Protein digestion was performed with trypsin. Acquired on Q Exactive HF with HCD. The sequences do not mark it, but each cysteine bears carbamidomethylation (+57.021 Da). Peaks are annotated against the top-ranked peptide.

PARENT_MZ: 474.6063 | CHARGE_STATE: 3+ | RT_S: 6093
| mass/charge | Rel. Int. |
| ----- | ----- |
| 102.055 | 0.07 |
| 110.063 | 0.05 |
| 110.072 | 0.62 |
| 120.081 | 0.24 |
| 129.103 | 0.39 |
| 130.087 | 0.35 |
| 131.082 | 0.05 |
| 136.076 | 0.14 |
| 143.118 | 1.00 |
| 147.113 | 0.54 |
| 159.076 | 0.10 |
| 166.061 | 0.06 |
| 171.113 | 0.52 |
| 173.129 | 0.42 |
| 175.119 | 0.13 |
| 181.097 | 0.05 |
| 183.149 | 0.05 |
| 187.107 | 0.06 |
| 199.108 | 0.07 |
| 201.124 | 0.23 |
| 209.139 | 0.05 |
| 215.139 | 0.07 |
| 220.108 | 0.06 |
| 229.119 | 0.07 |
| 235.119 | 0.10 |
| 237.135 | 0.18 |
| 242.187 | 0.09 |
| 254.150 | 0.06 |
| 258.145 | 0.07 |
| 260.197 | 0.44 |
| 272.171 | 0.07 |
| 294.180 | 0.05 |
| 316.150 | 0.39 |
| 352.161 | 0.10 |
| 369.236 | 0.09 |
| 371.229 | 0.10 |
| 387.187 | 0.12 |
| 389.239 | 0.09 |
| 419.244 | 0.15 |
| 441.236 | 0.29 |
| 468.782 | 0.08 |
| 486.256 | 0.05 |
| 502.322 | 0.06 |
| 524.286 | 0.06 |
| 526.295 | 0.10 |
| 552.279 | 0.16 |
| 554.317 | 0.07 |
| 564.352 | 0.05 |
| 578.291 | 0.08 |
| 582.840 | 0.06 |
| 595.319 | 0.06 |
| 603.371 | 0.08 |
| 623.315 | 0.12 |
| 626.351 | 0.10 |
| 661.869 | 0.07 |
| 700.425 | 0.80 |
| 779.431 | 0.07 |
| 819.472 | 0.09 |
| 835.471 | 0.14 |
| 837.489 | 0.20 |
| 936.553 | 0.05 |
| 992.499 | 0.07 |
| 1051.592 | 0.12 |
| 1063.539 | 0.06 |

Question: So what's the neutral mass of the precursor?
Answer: Result 1420.797 Da; calc: (m/z − 1.00728) × 3.

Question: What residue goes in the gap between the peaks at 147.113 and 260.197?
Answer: The residue mass of leucine or isoleucine (L/I) is 113.084, which matches the gap of 113.084.

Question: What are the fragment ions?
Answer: 102.055 (immonium E) | 110.072 (immonium H) | 129.103 (y1-H2O) | 130.087 (y1-NH3) | 131.082 (int AS-CO) | 143.118 (a2) | 147.113 (y1) | 159.076 (int AS) | 171.113 (b2) | 173.129 (int SL-CO) | 181.097 (int PT-H2O) | 199.108 (int PT) | 201.124 (int SL) | 209.139 (int VH-CO) | 215.139 (int TI) | 229.119 (int LD) | 235.119 (int HP) | 237.135 (int VH) | 242.187 (y2-H2O) | 258.145 (b3) | 260.197 (y2) | 316.150 (int SLD) | 352.161 (int DVH) | 371.229 (b4) | 387.187 (int ASLD) | 389.239 (y3) | 419.244 (y7²⁺) | 441.236 (int PTIE) | 468.782 (y8²⁺) | 486.256 (b5) | 502.322 (y4) | 526.295 (y9²⁺) | 554.317 (int PTIEL) | 582.840 (y10²⁺) | 603.371 (y5) | 626.351 (y11²⁺) | 661.869 (y12²⁺) | 700.425 (y6) | 819.472 (y7-H2O) | 837.489 (y7) | 936.553 (y8) | 1051.592 (y9)

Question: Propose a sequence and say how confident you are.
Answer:
  VASLDVHPTIELK, very high

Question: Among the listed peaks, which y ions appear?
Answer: y1, y2, y3, y4, y5, y6, y7, y8, y9, y10, y11 and y12.

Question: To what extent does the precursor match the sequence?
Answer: Compared with the calculated m/z (474.6048), the error amounts to +3.2 ppm.